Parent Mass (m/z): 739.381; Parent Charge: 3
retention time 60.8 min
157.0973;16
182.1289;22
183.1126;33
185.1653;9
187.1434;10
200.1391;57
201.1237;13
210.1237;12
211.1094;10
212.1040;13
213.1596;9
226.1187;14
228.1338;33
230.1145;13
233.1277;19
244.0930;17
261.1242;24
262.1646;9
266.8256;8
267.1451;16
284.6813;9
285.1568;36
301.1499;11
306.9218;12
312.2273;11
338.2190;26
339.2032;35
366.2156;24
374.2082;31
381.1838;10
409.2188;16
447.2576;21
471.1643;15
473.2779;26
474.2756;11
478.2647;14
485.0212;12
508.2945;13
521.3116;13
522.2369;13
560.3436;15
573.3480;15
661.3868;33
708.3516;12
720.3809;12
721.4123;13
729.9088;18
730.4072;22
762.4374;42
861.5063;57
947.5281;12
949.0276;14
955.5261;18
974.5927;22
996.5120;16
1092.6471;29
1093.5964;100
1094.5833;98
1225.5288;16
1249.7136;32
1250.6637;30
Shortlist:
* GVLDAGATSC[Carbamidomethyl]YFIVTTLGTAAK: very likely, 90%
Modified residues: carbamidomethylation on C10; Chemical formula: C98H158N24O32S; Bond coverage: 7 of 21; Protein: phosphoenolpyruvate--glycerone phosphotransferase (dhaL, B0MBE6); Organism: Anaerostipes caccae; Residues the ladder does not order: G1-V2, L3-F12, G18-K22
Peak annotations: 447.2576 = y5, 560.3436 = y6, 661.3868 = y7, 762.4374 = y8, 861.5063 = y9, 974.5927 = y10, 157.0973 = b2, 200.1391 = y2-H2O, 201.1237 = y2-NH3

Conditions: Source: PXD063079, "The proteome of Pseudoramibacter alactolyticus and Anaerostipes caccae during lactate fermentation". The study's record names Anaerostipes caccae and Pseudoramibacter alactolyticus. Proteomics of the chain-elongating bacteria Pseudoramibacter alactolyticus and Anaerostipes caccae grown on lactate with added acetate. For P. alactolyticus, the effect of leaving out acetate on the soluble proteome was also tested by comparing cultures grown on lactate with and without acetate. Sample conditions: material: cells; time: mid-exponential phase. Enzymatic digestion was performed using trypsin. The fragmentation method was HCD, and the measurements were made on Q Exactive.